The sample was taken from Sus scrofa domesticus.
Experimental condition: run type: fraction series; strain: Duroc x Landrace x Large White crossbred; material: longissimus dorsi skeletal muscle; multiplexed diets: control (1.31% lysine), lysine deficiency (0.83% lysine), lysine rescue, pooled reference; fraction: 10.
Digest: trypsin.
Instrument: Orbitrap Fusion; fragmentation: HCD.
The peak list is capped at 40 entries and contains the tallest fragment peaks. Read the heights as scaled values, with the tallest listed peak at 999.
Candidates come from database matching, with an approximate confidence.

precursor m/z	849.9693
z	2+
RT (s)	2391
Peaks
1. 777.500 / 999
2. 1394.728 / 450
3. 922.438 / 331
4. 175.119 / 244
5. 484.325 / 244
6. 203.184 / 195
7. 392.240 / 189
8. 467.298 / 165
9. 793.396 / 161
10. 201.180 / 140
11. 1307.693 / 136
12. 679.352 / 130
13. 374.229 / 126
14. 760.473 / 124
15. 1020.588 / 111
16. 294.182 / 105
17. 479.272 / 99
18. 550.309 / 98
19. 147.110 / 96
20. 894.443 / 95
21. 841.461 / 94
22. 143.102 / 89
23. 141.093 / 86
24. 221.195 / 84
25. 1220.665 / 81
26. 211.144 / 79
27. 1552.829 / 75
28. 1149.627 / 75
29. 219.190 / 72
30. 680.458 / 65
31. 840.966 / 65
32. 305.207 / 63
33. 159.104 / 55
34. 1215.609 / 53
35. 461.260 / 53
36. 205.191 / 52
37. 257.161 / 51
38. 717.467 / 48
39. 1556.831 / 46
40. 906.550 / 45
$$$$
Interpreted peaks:
ion	m/z
y1	175.119
internal-PL	211.144
y2-NH3	257.161
internal-PPV	294.182
b1	392.240
b2-H2O	461.260
y4-NH3	467.298
b2	479.272
y4	484.325
b3	550.309
b4	679.352
y6	680.458
y7-NH3	760.473
y7	777.500
b5	793.396
prec-H2O++	840.966
prec-NH3++	841.461
a6	894.443
y8	906.550
b6	922.438
y9	1020.588
y10	1149.627
b9	1215.609
y11	1220.665
y12	1307.693
Interpretation: [iTRAQ8plex]-SSAENEPPVPLVR 99%
PTMs: an iTRAQ 8-plex tag on the N-terminus
Formula: C67[13C]7H123N20[15N]O24
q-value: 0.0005
Neutral mass: 1697.924 Da
Peptide ends: one end was not made by the enzyme